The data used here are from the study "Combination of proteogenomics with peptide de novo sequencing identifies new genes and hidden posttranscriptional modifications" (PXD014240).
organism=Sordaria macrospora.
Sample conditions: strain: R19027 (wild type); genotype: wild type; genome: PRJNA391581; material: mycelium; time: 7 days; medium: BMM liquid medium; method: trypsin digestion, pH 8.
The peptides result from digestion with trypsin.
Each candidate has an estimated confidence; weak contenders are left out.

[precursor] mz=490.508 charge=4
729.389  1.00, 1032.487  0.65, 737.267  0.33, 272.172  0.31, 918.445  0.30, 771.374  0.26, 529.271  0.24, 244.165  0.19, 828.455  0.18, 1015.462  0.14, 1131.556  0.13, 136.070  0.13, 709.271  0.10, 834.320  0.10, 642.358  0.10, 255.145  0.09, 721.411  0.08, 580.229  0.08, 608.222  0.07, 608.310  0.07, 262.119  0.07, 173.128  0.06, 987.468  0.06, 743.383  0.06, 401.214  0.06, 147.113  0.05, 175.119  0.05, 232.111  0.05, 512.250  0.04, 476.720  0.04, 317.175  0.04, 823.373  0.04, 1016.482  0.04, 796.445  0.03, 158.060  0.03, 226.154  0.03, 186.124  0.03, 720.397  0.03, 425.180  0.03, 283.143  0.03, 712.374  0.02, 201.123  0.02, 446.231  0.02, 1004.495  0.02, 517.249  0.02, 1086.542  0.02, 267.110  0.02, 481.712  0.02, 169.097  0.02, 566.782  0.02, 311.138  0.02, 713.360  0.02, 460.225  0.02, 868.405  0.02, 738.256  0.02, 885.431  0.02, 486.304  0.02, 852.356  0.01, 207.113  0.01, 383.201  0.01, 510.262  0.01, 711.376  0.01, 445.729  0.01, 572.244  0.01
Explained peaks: 175.119 = y1 +R | 272.172 = y2 +P | 401.214 = y3 +E | 529.271 = y4 +Q | 642.358 = y5 +L | 729.389 = y6 +S | 828.455 = y7 +V | 608.310 = b6 | 771.374 = b7 +Y | 918.445 = b8 +F | 1032.487 = b9 +N | 1131.556 = b10 +V | 255.145 = y2-NH3 | 383.201 = y3-H2O | 512.250 = y4-NH3 | 711.376 = y6-H2O | 1015.462 = b9-NH3 | 743.383 = a7 | 1004.495 = a9 | 173.128 = internal SL-CO | 201.123 = internal SL | 262.119 = internal FN | 283.143 = internal YF-CO | 311.138 = internal YF | 425.180 = internal YFN
Best hit: KAHGDVYFNVVSLQEPR (secure)
Modified residues: none | Formula: C88H135N25O26 | Intensity explained: 68% | From protein: Amine oxidase (SMACR_00731, A0A8S9A3S4)